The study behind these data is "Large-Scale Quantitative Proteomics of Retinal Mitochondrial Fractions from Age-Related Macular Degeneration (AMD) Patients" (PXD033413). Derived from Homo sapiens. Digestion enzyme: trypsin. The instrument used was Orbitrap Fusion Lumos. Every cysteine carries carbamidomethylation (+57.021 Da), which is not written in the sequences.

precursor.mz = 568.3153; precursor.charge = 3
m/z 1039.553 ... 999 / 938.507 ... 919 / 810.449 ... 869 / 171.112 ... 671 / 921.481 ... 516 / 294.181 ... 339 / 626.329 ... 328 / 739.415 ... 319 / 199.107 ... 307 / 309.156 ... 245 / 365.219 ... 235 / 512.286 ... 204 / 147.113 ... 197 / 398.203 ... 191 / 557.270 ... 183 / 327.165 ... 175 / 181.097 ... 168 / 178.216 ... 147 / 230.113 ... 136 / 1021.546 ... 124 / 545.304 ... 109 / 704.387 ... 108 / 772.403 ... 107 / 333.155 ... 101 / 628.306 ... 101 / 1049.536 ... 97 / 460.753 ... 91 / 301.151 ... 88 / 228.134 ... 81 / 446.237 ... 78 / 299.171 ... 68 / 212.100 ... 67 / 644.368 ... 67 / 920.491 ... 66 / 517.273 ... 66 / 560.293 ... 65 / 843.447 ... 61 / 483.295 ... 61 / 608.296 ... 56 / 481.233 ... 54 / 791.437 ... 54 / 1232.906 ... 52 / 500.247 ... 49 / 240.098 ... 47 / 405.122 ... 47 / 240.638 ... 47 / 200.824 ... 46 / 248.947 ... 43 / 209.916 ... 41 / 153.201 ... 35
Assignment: AVSDRLAPGAPRGNPPK
Confidence in the match: probable
PTMs: none
Precursor error: -2.0 ppm
From protein: Protein L-Myc (MYCL, P12524)
Protein positions: 108-124
Protein's organism: Homo sapiens
Precursor neutral mass: 1701.924 Da
Order not fixed by the main ion series: A1-V2, S3-P8, G9-A10, P11-R12, N14-P16
Matched peaks:
* 147.113 = y1
* 171.112 = b2
* 228.134 = y4++
* 309.156 = internal-NPP
* 460.753 = b10-H2O++
* 512.286 = y5
* 810.449 = b8
* 920.491 = b10-H2O
* 921.481 = b10-NH3
* 938.507 = b10